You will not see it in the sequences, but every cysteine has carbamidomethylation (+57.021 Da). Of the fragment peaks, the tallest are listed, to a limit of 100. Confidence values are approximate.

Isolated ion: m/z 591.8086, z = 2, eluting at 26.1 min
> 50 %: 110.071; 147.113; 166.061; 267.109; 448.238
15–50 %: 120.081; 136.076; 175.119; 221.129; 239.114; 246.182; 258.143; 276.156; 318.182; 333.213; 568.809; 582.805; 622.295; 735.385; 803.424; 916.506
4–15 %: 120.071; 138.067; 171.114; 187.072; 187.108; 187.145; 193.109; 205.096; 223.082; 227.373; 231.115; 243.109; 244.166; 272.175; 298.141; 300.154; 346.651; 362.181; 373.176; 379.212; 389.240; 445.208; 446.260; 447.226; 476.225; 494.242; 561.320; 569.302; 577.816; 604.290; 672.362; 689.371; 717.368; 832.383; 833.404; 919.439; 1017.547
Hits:
* HELASAQEVAK (0.90)
PTMs: none
Formula: C50H83N15O18
Theoretical neutral mass: 1181.6041 Da
Precursor mass error: -1.2 ppm
Cleavages seen: 4 of 10
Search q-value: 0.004
From protein: Centrosomal protein of 164 kDa (CEP164, Q9UPV0)
Residues: 1140-1150
Neutral mass: 1181.603 Da
Stretches of unproven order: H1-E2, A4-Q7, E8-A10
Fragment annotation: {"110.071": "immonium H", "147.113": "y1", "239.114": "a2", "267.109": "b2", "300.154": "internal-EVA", "362.181": "b3-H2O", "446.260": "y4", "582.805": "prec-H2O 2+", "803.424": "y8", "916.506": "y9"}

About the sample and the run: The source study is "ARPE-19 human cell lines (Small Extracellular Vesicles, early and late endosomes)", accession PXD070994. The specimen is from Homo sapiens. Fractions in SDS/DTT were cleaned with 8 M urea on filter columns, reduced and alkylated, then trypsin-digested overnight. Nano-LC on in-house C18 columns with a 113 min gradient, positive-mode top-15 DDA HCD on an Orbitrap; label-free. Sample conditions: strain: ARPE-19; material: small extracellular vesicles. Cleavage enzyme: trypsin. Spectra from Q Exactive HF.